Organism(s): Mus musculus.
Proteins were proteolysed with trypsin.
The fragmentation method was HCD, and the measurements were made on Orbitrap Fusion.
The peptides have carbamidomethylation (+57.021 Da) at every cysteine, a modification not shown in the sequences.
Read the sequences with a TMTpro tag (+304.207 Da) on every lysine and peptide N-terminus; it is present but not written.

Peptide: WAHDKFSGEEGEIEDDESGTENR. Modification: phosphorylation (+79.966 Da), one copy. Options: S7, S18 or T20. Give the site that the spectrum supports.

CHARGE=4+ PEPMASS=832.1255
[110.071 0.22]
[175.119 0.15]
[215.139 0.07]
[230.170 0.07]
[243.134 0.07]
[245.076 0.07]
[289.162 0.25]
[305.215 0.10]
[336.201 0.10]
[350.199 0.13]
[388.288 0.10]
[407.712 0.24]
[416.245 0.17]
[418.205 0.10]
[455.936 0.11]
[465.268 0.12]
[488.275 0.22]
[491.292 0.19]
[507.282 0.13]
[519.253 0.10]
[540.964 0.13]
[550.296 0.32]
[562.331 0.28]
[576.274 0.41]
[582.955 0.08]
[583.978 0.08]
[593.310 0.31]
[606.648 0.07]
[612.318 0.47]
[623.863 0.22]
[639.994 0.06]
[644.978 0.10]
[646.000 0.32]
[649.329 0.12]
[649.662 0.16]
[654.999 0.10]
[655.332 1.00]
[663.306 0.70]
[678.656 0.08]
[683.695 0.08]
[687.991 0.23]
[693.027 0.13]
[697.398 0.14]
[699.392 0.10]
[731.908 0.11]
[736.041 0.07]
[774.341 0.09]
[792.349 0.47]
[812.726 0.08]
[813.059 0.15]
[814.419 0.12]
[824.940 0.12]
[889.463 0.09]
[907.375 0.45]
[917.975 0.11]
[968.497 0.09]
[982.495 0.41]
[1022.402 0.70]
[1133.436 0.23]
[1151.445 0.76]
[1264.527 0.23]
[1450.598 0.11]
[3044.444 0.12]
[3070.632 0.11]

So it is S7: WAHDKFS(ph)GEEGEIEDDESGTENR. y6 at 663.306, y9 at 1022.402 and y10 at 1151.445 can be explained by S7 but not by S18. y6 at 663.306, y9 at 1022.402 and y10 at 1151.445 can be matched with the modification on S7, but not with it on T20.

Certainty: very high, 99%
Explained peaks:
ion	m/z
y1	175.119
y2	289.162
y3	418.205
y4	519.253
y5	576.274
y6	663.306
y7	792.349
y8	907.375
y9	1022.402
y10	1151.445
y11	1264.527
y13	1450.598
b1	491.292
b2	562.331
b3	699.392
b3++	350.199
b4	814.419
b4++	407.712
b5++	623.863
b5+++	416.245
b6++	697.398
b6+++	465.268
b9+++	582.955
b11+++	644.978
b12+++	687.991
y7-H2O	774.341
y10-H2O	1133.436
b7-H3PO4++	731.908
b9-H3PO4++	824.940
b10-H3PO4++	889.463
b11-H3PO4++	917.975
b12-H3PO4++	982.495
int EI-CO	215.139
int EI	243.134
int ED	245.076
imm H	110.071
cleaved tag	305.215